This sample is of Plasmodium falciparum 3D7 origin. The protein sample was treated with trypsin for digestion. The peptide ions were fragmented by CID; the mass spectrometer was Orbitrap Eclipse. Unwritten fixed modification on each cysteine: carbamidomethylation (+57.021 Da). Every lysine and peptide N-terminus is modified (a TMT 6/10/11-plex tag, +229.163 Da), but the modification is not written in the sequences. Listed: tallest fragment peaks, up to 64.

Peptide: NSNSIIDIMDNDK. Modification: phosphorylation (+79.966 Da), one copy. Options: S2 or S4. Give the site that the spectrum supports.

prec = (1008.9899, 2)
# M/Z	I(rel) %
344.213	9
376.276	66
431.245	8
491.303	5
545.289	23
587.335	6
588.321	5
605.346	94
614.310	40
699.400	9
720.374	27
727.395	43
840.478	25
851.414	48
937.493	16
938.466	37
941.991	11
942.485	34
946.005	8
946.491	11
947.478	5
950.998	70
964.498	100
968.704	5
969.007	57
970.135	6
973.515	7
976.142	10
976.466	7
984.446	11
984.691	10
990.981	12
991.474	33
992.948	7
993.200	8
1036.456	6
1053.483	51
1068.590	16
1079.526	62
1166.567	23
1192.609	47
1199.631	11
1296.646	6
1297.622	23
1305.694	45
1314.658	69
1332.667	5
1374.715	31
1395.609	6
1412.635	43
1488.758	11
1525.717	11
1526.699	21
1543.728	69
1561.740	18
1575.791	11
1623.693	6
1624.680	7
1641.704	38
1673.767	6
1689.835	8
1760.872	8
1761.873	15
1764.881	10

Checked against b2 at 431.245 and b3 at 545.289: S4 fits, no fit for S2. Site: S4. Peptide: NSNS[Phospho]IIDIMDNDK.

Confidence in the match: near certain, 99%
Labelled peaks:
344.213: b1
376.276: y1
431.245: b2
491.303: y2
545.289: b3
587.335: y3-H2O
588.321: y3-NH3
605.346: y3
614.310: b4-H3PO4
720.374: y4
727.395: b5-H3PO4
840.478: b6-H3PO4
851.414: y5
946.491: y6-H2O
947.478: y6-NH3
964.498: y6
1036.456: b7-NH3
1053.483: b7
1068.590: b8-H3PO4
1079.526: y7
1166.567: b8
1192.609: y8
1199.631: b9-H3PO4
1305.694: y9
1314.658: b10-H3PO4
1374.715: y10-H3PO4
1395.609: b10-NH3
1412.635: b10
1488.758: y11-H3PO4
1543.728: b12-H3PO4
1575.791: y12-H3PO4
1623.693: b12-H2O
1624.680: b12-NH3
1641.704: b12
1673.767: y12